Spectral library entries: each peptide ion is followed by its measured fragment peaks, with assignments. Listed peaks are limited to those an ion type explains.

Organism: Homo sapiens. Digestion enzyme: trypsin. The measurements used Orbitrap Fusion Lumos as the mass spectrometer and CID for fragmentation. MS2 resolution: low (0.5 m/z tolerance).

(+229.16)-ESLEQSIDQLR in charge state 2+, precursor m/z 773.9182
- 331.27 (6) a1
- 359.23 (13) b1
- 398.30 (7) y3-H2O
- 416.31 (55) y3
- 446.28 (9) b2
- 531.34 (10) y4
- 559.38 (14) b3
- 660.42 (4) a4
- 688.49 (36) b4
- 731.49 (10) y6
- 765.14 (38) parent-H2O++
- 816.50 (20) b5
- 841.44 (7) y7-H2O
- 842.57 (12) y7-NH3
- 859.49 (16) y7
- 885.48 (7) b6-H2O
- 903.52 (21) b6
- 970.47 (4) y8-H2O
- 988.62 (13) y8
- 998.60 (8) b7-H2O
- 1016.64 (11) b7
- 1101.65 (10) y9
- 1131.68 (100) b8
- 1188.71 (32) y10
- 1259.76 (16) b9
- 1372.79 (14) b10
How sure: 99%

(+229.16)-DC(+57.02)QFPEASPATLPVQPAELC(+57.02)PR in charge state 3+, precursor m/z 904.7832
- 432.21 (3) y3
- 545.36 (3) y4
- 583.89 (16) y10++
- 640.48 (4) y11++
- 691.06 (3) y12++
- 708.40 (29) b11-H2O++
- 727.47 (3) y6-H2O
- 764.94 (87) b12-H2O++
- 774.97 (13) y14++
- 780.42 (13) b4
- 818.61 (3) y15++
- 842.51 (26) y7
- 872.00 (5) b14++
- 970.47 (7) y8
- 971.66 (5) y8 isotope
- 1077.54 (12) b7
- 1164.60 (37) b8
- 1166.70 (100) y10
- 1167.63 (17) y10 isotope
- 1546.80 (23) b12
- 1547.99 (3) b12 isotope
How sure: 99%

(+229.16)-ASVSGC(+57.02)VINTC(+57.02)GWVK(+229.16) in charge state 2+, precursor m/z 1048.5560
- 301.30 (6) b1
- 360.30 (5) a2
- 376.27 (47) y1
- 388.27 (22) b2
- 459.37 (11) a3
- 475.42 (27) y2
- 487.37 (19) b3
- 574.37 (20) b4
- 613.53 (5) b5-H2O
- 631.50 (8) b5
- 661.46 (14) y3
- 718.50 (32) y4
- 763.48 (16) a6
- 791.50 (43) b6
- 861.43 (5) y5-NH3
- 878.57 (42) y5
- 890.52 (73) b7
- 975.66 (7) a8
- 979.67 (44) y6
- 1003.61 (100) b8
- 1004.68 (8) b8 isotope
- 1039.83 (33) parent-H2O++
- 1075.59 (5) y7-H2O
- 1076.64 (8) y7-NH3
- 1093.64 (99) y7
- 1094.58 (7) y7 isotope
- 1117.65 (37) b9
- 1118.66 (5) b9 isotope
- 1189.69 (7) y8-NH3
- 1206.76 (68) y8
- 1207.79 (5) y8 isotope
- 1218.79 (23) b10
- 1305.79 (29) y9
- 1360.79 (8) b11-H2O
- 1378.76 (19) b11
- 1435.81 (27) b12
- 1465.85 (19) y10
- 1522.91 (37) y11
- 1591.80 (8) y12-H2O
- 1593.89 (18) a13
- 1609.88 (71) y12
- 1611.00 (7) y12 isotope
- 1621.91 (42) b13
- 1622.89 (6) b13 isotope
- 1692.85 (6) a14
- 1703.87 (7) b14-NH3
- 1708.93 (15) y13
- 1720.90 (86) b14
- 1721.89 (10) b14 isotope
- 1796.00 (30) y14
- 1796.93 (5) y14 isotope
How sure: 99%

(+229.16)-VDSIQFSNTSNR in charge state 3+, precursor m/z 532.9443
- 376.30 (100) y3
- 377.30 (8) y3 isotope
- 386.93 (37) b5++
- 460.61 (47) b6++
- 477.44 (47) y4 or y8++
- 527.36 (26) parent-H2O+++
- 561.26 (33) b8++
- 591.36 (14) y5
- 644.46 (33) b4
- 678.38 (14) y6
- 772.51 (25) b5
- 825.47 (16) y7
How sure: 99%

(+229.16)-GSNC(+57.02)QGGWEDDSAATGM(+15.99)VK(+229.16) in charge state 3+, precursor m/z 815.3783
- 376.30 (67) y1
- 377.28 (16) y1 isotope
- 417.46 (10) b6++ or y6-H2O++
- 426.43 (10) y6++
- 462.01 (6) y7++
- 475.36 (40) y2
- 476.35 (16) y2 isotope
- 488.36 (5) b3
- 539.05 (9) b8++
- 603.50 (20) b9++
- 622.43 (26) y3
- 623.43 (10) y3 isotope
- 648.36 (8) b4
- 660.78 (5) b10++
- 679.49 (90) y4
- 680.46 (34) y4 isotope
- 718.59 (20) b11++
- 753.13 (30) b12-H2O++
- 762.13 (45) b12++
- 776.42 (20) b5
- 777.48 (10) b5 isotope
- 780.51 (71) y5
- 781.51 (28) y5 isotope
- 788.67 (100) b13-H2O++
- 824.05 (7) b14-H2O++
- 832.86 (10) b14++
- 833.47 (58) b6
- 851.56 (42) y6
- 852.52 (22) y6 isotope
- 883.78 (76) b15++
- 890.41 (13) b7
- 891.36 (7) b7 isotope
- 922.62 (8) y7
- 923.65 (4) y7 isotope
- 976.69 (34) b17-H2O++
- 985.89 (56) b17++
- 1009.52 (4) y8
- 1034.90 (11) b18++
- 1076.54 (25) b8
- 1077.57 (21) b8 isotope
- 1205.62 (17) b9
- 1206.64 (13) b9 isotope
- 1320.58 (6) b10
- 1435.58 (7) b11
- 1522.67 (4) b12
- 1593.69 (11) b13
- 1594.74 (18) y13-NH3
- 1664.82 (9) b14
How sure: 99%